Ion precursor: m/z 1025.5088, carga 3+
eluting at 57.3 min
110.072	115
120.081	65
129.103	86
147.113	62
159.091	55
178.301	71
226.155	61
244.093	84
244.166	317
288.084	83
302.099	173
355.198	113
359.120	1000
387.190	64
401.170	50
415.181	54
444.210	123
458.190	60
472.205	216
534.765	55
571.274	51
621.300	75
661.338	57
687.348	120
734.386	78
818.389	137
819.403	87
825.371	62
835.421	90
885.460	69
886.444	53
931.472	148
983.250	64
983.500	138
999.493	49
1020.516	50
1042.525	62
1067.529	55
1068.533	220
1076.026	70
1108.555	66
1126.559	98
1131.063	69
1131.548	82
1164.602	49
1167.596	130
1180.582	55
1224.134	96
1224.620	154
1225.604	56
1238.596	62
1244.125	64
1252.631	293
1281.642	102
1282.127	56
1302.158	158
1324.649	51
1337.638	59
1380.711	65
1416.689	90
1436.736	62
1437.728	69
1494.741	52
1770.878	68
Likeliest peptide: [Carbamidomethyl]-ADDIVGPVTHEIFENNVVHLMWQEPK
Reliability: 65%
Alternative assignments: AD[Carbamidomethyl]DIVGPVTHEIFENNVVHLMWQEPK, probability 10%; something else, probability 25%
Measured neutral mass: 3073.505 Da
Peaks accounted for for the leading candidate: 147.11 [y1], 244.17 [y2], 687.35 [y5], 818.39 [y6], 931.47 [y7], 1068.53 [y8], 534.77 [y8++], 1167.60 [y9], 1380.71 [y11], 1494.74 [y12], 1770.88 [y14], 1252.63 [y21++], 1302.16 [y22++], 244.09 [b2], 359.12 [b3], 472.21 [b4], 571.27 [b5], 129.10 [y1-H2O], 226.16 [y2-H2O], 355.20 [y3-H2O], 1244.13 [y21-NH3++], 444.21 [a4], 110.07 [imm H], 120.08 [imm F], 159.09 [imm W]

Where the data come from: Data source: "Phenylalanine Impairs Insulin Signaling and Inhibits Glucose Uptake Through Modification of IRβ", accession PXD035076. Organism(s): Homo sapiens. The sample: strain: HepG2; material: cells; genotype: ectopic expression of FLAG-tagged insulin receptor; extract: anti-FLAG immunoprecipitation of insulin receptor, on-bead trypsin digest. The digesting enzyme was trypsin. Recorded with HCD fragmentation (instrument: Orbitrap Fusion Lumos).